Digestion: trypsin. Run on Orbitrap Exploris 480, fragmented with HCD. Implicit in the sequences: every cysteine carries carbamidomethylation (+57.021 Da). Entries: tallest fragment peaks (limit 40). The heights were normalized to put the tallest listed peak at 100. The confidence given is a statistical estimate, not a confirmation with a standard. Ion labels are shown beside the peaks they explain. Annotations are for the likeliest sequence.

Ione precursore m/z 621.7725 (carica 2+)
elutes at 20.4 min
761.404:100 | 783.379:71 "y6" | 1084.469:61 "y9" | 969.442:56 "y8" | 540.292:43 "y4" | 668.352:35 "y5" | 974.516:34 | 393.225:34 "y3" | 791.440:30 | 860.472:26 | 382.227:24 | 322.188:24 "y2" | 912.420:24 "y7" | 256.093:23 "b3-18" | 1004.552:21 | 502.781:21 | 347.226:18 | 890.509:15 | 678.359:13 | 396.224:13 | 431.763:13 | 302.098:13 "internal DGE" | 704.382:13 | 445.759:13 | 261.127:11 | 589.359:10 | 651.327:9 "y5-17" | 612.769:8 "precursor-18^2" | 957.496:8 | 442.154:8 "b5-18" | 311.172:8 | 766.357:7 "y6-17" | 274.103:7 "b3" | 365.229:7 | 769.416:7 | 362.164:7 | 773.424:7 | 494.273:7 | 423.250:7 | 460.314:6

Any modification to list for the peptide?
No, there is none to report.

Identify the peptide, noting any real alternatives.
GTDGEDQFAFR, probability 99%

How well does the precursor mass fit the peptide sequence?
The calculated m/z is 621.7729, so the error is -0.7 ppm.

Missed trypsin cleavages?
No missed cleavages.

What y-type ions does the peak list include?
y2, y3, y4, y5, y6, y7, y8 and y9.